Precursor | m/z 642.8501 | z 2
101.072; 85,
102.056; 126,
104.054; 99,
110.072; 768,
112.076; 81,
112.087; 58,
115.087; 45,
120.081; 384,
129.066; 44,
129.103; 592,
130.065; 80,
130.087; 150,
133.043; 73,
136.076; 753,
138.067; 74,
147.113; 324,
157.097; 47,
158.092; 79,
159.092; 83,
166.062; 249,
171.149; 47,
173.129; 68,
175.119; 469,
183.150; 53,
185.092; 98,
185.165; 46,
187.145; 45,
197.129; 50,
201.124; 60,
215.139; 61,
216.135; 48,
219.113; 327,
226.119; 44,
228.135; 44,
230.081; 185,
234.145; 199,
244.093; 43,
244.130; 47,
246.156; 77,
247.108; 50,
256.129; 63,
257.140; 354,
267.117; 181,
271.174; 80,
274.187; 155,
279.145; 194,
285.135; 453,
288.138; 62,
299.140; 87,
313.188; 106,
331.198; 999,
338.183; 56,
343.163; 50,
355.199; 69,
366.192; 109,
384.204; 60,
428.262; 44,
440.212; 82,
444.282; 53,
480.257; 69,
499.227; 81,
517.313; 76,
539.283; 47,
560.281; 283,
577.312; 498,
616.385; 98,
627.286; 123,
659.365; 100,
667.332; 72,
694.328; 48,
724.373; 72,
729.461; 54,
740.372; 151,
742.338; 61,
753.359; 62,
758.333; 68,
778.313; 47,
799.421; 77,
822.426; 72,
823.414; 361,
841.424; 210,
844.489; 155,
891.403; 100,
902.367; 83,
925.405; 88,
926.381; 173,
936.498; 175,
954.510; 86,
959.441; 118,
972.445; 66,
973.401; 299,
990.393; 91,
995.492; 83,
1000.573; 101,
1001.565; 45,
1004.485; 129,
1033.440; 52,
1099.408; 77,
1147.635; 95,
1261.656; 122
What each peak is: 101.072 immonium Q; 110.072 immonium H; 120.081 immonium F; 129.103 y(1)-H2O+; 130.087 y(1)-NH3+; 147.113 y(1)+; 216.135 y(2)-H2O+; 234.145 y(2)+; 257.140 a(2)+; 285.135 b(2)+; 313.188 y(3)-H2O+; 331.198 y(3)+; 343.163 internal VDQ; 366.192 b(3)-H2O+; 384.204 b(3)+; 444.282 y(4)+; 499.227 b(4)+; 627.286 b(5)+; 740.372 b(6)+; 823.414 b(7)-H2O+; 841.424 b(7)+; 936.498 b(8)-H2O+; 954.510 b(8)+; 1000.573 y(9)+; 1147.635 y(10)+
What it could be:
- HFVDQLTIPSK - firm
PTMs: none; Elemental formula: C59H93N15O17; Theoretical neutral mass: 1283.6874 Da; Precursor error: -1.4 ppm; Cleavages seen: 10 of 10; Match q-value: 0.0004; Protein: isoleucine--tRNA ligase (Tb10.6k15.1220, Q38A55); Location: 580-590; Protein's organism: Trypanosoma brucei

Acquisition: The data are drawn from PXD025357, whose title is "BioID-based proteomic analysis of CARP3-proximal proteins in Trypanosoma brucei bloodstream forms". The sample material stems from Trypanosoma brucei. BioID streptavidin enrichment; short SDS-PAGE single band, reduction, alkylation, in-gel trypsin digest; nanoLC C18 108 min gradient on Q Exactive, positive mode, top-12 data-dependent HCD. Sample conditions: material: cells; time: bloodstream form. Protease for the digest: trypsin. Instrument = Q Exactive. Fragments with a clear isotope pattern were recalculated as singly charged ions.